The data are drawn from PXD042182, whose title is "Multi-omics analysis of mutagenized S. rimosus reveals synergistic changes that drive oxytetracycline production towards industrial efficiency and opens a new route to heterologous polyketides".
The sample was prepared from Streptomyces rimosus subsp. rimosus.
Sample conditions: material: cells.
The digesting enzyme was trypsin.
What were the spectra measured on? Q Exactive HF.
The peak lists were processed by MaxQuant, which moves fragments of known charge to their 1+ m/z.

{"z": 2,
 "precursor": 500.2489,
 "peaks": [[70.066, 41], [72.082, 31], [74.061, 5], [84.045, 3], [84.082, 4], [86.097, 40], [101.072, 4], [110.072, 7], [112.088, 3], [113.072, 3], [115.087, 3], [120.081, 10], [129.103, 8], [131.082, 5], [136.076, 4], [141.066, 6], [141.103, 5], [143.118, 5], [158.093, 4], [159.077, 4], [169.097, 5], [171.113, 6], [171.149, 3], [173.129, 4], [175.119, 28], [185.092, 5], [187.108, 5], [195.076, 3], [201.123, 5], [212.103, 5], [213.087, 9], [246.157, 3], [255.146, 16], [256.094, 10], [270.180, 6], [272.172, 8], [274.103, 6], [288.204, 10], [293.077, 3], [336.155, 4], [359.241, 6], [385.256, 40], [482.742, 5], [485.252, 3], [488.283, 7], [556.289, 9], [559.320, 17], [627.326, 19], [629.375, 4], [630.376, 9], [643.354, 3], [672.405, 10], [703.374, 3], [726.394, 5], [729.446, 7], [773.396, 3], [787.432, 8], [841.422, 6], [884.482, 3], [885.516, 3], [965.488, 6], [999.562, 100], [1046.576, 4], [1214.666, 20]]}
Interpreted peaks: 72.082 is imm(V), 74.061 is imm(T), 112.088 is imm(R-NH3), 120.081 is imm(F), 131.082 is a2, 136.076 is imm(Y), 141.066 is b2-H2O, 158.093 is y1-NH3, 159.077 is b2, 175.119 is y1, 256.094 is b3-H2O, 274.103 is b3, 485.252 is y3, 556.289 is y4, 627.326 is y5, 726.394 is y6, 841.422 is y7
Suggested sequence: GTDVAAFYR
Conf.: very high
Modifications: none; Precursor error: +1.1 ppm; Explained intensity: 25%; Bond coverage: 6 of 8; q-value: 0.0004; From protein: 27 kDa antigen Cfp30B (SRIMR7_09965, A0ABY3YXH5); Protein positions: 152-160; Species: Streptomyces rimosus; Observed mass: 998.483 Da; Order not fixed by the main ion series: G1-T2, F7-Y8